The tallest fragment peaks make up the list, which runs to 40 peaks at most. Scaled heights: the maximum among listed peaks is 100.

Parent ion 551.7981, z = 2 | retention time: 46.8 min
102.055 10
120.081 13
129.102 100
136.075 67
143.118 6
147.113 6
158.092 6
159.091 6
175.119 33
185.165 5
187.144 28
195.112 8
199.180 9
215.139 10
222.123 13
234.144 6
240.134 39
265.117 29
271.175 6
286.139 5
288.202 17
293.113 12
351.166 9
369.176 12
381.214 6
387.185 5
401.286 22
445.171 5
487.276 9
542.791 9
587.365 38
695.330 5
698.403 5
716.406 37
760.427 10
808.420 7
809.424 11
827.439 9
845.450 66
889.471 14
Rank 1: EKEEWLLR - 0.99
Mass error: -0.2 ppm
Explained intensity: 47%
Backbone bonds with an ion: 7 of 7
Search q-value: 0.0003
From protein: Pescadillo homolog (CG4364, Q9VL96)
Precursor neutral mass: 1101.582 Da
Order not fixed by the main ion series: none
Fragment ions: {"y6": 845.450, "b2-H2O": 240.134, "y4": 587.365, "y5": 716.406, "y1": 175.119, "y3": 401.286, "y2": 288.202, "b3-H2O": 369.176, "a1": 102.055, "y6-H2O": 827.439, "prec-H2O^2": 542.791, "y7^2": 487.276, "y2-NH3": 271.175, "imm(W)": 159.091, "y1-NH3": 158.092, "b3": 387.185, "y5-H2O": 698.403, "internal EEW": 445.171}

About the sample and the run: This one is from Drosophila melanogaster. The protease here was trypsin. These are HCD spectra acquired on Q Exactive.